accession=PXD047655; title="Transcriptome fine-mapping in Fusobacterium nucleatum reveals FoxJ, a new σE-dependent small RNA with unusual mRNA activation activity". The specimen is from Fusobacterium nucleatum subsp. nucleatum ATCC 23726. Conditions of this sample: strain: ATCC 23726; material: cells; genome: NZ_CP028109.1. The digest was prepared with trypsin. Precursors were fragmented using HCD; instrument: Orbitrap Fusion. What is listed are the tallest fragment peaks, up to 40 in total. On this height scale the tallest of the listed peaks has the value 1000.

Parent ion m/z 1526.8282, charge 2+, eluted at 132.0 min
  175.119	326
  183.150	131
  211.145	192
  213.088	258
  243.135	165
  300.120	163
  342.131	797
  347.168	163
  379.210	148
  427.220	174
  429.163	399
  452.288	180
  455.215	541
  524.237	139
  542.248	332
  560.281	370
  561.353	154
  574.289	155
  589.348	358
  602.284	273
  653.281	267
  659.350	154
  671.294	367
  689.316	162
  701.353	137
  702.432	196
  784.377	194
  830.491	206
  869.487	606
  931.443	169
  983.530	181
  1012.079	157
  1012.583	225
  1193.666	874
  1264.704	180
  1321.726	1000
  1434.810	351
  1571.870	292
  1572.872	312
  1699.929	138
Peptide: LESPDEIFVPLLQHIGAPLNPLVNVGDR, probability 0.50; LESPDEIFVPLLQHIGAPLNPIVNVGDR, probability 0.50
These differ only by I and L, which have the same mass.
What each peak is for the leading candidate: 1321.726: y13; 1193.666: y11; 342.131: internal PDE; 869.487: y8; 455.215: internal PDEI; 429.163: internal ESPD; 560.281: y5; 671.294: b6; 589.348: internal PLLQH; 1434.810: y14; 542.248: b5; 175.119: y1; 1572.872: y15 isotope; 1571.870: y15; 602.284: internal PDEIF; 653.281: b6-H2O; 213.088: internal PD; 1012.583: y19 2+ isotope; 702.432: internal PLLQHI; 784.377: b7; 211.145: internal PL; 983.530: y9; 1264.704: y12; 452.288: internal PLLQ; 427.220: b4; 931.443: b8; 243.135: b2; 347.168: y3; 300.120: internal SPD; 1012.079: y19 2+; 659.350: y6; 379.210: internal LQH; 524.237: b5-H2O; 1699.929: y16; 701.353: internal PDEIFV; 183.150: internal PL-CO